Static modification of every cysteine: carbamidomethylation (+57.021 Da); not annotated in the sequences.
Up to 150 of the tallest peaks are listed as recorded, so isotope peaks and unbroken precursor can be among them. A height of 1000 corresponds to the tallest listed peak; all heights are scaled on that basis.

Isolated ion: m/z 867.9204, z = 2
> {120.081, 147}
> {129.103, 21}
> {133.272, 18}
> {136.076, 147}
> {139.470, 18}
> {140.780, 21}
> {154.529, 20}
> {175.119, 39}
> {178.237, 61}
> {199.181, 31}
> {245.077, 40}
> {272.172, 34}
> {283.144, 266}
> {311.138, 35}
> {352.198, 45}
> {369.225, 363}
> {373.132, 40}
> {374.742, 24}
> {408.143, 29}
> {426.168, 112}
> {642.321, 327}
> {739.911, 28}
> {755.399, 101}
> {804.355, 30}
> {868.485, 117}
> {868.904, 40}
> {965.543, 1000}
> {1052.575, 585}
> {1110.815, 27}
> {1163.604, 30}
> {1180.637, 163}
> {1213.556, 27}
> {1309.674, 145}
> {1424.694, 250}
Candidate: FYDEQSPLLGSEPPR (confidence 99%)
Mods: none | Intensity explained: 88%
Fragment matches:
175.119,y1 +R
272.172,y2 +P
369.225,y3 +P
642.321,y6 +GSE
755.399,y7 +L
965.543,y9 +PL
1052.575,y10 +S
1180.637,y11 +Q
1309.674,y12 +E
1424.694,y13 +D
311.138,b2 +FY
426.168,b3 +D
352.198,y3-NH3
1163.604,y11-NH3
283.144,a2
245.077,internal-DE
408.143,internal-YDE
120.081,imm. F
136.076,imm. Y

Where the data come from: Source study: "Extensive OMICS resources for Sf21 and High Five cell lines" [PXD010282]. Species listed for the study: Spodoptera frugiperda and Trichoplusia ni. Sample details: strain: High Five; material: cells; extract: tryptic peptides, high pH reversed-phase prefractionated; method: MaxQuant Andromeda peak list, HCD FTMS. The proteins underwent trypsin digestion. These are deconvoluted peaks, so an ion of higher charge, the precursor included, can appear at its 1+ m/z.